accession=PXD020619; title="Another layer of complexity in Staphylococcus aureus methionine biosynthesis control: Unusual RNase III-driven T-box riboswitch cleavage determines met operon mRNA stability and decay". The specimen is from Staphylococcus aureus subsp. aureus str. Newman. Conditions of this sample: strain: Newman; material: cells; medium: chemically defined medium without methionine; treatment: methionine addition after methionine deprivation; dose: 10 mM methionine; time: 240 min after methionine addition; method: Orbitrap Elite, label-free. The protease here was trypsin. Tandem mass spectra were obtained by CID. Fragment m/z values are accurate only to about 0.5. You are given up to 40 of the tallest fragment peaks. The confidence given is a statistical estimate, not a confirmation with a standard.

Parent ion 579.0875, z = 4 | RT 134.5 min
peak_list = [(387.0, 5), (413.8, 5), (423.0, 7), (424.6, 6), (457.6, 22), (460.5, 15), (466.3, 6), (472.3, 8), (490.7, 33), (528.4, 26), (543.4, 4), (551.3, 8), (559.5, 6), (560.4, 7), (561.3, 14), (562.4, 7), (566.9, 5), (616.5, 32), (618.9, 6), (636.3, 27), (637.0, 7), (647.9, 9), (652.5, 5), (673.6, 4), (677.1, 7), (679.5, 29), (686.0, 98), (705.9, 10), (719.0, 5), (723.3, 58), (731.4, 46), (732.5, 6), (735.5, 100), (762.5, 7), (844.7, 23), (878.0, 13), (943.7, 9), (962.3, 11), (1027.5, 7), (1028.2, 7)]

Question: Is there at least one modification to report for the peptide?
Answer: No.

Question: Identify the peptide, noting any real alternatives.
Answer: KEDSIKDGTIALVVLDGVSLIK
Confidence: 99%

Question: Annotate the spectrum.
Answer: 460.5: y4, 559.5: y5, 616.5: y6, 731.4: y7, 844.7: y8, 423.0: y8++, 943.7: y9, 472.3: y9++, 636.3: b12++, 686.0: b13++, 735.5: b14++, 490.7: b14+++, 528.4: b15+++, 878.0: b17++, 723.3: b21+++, 677.1: b13-H2O++, 647.9: b19+++ or y19+++, 962.3: b19-H2O++ or y19-H2O++, 732.5: y7 isotope